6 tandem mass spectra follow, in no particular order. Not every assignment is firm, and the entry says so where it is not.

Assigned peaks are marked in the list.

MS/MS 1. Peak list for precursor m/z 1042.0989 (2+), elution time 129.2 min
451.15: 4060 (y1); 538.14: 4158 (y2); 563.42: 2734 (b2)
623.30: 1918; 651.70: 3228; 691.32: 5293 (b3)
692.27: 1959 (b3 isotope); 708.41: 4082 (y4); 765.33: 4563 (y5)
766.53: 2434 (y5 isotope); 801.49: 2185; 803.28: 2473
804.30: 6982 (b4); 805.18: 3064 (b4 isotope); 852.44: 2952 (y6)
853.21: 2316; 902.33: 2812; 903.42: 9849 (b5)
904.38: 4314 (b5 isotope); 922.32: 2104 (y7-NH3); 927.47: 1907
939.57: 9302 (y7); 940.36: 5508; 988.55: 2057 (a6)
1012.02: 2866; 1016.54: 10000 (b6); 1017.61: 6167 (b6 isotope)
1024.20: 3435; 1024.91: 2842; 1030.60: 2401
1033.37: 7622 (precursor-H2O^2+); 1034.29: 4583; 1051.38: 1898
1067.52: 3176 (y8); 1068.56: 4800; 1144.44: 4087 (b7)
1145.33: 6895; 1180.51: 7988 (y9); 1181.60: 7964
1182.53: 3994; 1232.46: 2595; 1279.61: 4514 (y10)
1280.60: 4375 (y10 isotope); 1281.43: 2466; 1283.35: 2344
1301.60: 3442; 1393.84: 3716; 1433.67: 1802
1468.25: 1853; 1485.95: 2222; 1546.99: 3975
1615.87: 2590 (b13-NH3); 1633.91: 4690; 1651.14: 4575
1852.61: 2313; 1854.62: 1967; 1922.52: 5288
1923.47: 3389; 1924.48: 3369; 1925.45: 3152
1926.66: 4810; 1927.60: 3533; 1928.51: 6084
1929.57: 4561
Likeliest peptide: [TMTpro]-EQ[Deamidated]QIVIQSSGGLSK[TMTpro]
Estimated probability: 85%
Also possible: [TMTpro]-EQQ[Deamidated]IVIQSSGGLSK[TMTpro], 10%
Positional isomers that this scan does not fully resolve.

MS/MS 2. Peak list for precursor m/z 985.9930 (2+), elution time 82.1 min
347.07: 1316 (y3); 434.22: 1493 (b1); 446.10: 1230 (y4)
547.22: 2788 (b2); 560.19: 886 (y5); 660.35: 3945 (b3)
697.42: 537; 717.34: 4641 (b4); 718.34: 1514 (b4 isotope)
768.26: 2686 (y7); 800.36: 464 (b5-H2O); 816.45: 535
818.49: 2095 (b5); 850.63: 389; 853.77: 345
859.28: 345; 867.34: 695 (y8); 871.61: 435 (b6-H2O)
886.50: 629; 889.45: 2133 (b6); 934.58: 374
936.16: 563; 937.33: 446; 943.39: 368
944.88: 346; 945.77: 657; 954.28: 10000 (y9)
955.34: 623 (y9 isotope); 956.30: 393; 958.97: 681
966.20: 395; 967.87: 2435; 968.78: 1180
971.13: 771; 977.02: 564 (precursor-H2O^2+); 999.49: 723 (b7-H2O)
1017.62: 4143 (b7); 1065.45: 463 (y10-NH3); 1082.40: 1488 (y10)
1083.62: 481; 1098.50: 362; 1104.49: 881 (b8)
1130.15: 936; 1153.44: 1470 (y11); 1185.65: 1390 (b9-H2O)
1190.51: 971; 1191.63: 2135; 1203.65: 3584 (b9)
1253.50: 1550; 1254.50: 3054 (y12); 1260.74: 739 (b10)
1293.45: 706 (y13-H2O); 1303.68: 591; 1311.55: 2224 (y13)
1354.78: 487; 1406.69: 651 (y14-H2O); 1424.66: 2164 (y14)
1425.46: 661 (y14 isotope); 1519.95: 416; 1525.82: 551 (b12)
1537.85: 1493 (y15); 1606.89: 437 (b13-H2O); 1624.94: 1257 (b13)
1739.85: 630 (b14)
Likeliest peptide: [+304.2071]-EILGTAQSVGC[+47.9847]NVDGR
Estimated probability: 40%

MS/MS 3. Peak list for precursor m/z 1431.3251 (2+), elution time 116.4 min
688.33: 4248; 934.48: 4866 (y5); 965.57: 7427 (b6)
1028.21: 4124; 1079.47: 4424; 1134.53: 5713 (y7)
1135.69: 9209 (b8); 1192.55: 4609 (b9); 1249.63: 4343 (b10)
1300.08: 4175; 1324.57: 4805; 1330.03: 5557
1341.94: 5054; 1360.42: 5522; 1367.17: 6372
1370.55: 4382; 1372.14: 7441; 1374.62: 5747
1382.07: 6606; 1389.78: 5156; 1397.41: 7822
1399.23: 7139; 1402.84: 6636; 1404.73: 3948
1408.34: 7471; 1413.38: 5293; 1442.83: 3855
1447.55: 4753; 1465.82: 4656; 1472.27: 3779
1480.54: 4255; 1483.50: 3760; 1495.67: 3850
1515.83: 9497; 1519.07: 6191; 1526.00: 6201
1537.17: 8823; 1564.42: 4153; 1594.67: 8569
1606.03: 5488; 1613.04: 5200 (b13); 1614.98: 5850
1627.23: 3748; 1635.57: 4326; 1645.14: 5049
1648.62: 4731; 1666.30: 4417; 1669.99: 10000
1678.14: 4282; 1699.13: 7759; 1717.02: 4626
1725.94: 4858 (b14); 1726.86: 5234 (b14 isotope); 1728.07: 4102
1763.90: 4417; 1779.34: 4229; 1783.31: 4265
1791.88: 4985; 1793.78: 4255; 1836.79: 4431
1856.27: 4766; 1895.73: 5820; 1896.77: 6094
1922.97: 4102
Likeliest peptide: [TMTpro]-VIAVYDLGGGTFDISILEIQK[TMTpro] as its M+2 isotope
Estimated probability: 50%

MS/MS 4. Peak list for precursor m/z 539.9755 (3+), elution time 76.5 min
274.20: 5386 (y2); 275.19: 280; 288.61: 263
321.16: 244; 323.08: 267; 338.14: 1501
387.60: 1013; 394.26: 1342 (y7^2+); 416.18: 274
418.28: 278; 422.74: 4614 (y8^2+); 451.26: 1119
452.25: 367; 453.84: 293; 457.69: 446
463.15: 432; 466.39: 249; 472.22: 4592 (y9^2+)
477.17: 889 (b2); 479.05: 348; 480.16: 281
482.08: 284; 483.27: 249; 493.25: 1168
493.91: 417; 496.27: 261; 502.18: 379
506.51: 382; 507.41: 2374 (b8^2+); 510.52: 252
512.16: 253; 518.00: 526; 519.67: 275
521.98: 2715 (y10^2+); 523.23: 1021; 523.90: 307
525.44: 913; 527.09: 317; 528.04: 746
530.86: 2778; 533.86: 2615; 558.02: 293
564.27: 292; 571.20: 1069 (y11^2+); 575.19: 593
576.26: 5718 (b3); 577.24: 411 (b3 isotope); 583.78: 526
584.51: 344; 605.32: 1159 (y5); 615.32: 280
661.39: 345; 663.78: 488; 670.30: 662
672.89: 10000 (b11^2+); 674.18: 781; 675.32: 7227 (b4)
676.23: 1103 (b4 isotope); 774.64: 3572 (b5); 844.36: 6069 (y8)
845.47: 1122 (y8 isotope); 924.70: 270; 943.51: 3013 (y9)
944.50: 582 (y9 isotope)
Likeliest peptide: [TMTpro]-TAVVVGT[Dehydrated]VTDDVR
Estimated probability: 90%

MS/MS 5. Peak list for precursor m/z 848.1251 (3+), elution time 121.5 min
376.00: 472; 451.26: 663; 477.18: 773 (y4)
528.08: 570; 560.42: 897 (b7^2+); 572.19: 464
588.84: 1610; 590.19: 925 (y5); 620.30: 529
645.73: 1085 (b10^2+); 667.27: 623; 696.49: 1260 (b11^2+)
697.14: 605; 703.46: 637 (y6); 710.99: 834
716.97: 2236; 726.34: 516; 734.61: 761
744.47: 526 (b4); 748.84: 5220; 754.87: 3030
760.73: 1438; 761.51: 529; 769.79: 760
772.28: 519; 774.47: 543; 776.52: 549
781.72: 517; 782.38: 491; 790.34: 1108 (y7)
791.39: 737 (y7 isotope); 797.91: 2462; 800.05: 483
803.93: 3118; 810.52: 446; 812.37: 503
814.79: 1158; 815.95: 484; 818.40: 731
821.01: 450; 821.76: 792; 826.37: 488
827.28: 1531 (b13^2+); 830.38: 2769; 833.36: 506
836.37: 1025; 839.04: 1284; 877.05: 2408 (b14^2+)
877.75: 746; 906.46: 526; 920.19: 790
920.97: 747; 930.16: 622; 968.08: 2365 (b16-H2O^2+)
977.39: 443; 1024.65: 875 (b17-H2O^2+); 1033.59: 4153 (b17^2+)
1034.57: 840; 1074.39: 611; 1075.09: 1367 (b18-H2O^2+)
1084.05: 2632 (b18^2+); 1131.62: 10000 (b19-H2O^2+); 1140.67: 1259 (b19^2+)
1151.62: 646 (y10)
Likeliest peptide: [TMTpro]-NVLIFDLGGGTFDVSILTIED
Estimated probability: 90%

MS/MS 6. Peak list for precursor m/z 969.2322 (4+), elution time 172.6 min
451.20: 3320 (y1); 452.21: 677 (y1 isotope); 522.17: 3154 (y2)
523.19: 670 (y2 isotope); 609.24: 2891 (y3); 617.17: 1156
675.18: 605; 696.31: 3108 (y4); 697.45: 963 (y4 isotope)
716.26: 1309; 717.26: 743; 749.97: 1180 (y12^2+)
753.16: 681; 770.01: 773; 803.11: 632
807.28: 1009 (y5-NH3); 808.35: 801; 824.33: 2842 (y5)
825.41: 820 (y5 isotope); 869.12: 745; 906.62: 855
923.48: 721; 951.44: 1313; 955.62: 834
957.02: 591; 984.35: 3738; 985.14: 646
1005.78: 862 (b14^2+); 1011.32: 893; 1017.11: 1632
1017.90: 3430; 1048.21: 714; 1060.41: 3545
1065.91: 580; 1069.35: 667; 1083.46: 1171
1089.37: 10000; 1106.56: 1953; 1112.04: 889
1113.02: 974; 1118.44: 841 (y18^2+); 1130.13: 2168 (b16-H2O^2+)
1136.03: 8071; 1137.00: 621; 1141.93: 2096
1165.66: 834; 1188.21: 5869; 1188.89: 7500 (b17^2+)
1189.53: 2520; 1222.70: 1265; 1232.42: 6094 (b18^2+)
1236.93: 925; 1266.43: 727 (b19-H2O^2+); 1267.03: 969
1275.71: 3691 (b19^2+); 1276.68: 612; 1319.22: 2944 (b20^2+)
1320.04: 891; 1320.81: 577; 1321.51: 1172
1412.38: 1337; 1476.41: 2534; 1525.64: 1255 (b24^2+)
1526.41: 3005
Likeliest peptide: [TMTpro]-DIENQYETQITQ[Deamidated]IEHEVSSSGQEVQSSAK[TMTpro]
Estimated probability: 35%
Also possible: [TMTpro]-DIENQYETQ[Deamidated]ITQIEHEVSSSGQEVQSSAK[TMTpro], 15%; [TMTpro]-DIENQ[Deamidated]YETQITQIEHEVSSSGQEVQSSAK[TMTpro], 15%; [TMTpro]-DIEN[Deamidated]QYETQITQIEHEVSSSGQEVQSSAK[TMTpro], 10%
Positional isomers that this scan does not fully resolve.

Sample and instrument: Biological source: Mus musculus. The sample: strain: E14 embryonic stem cells, DPY30-mAID; material: cells; extract: immunoprecipitate; mixed conditions: vehicle (DMSO) 0 h and auxin 8 h; anti-RNA polymerase II and IgG control pull-downs. Proteins were proteolysed with trypsin. Instrument: Orbitrap Fusion Lumos; fragmentation: CID. Fragment tolerance: 0.5 m/z.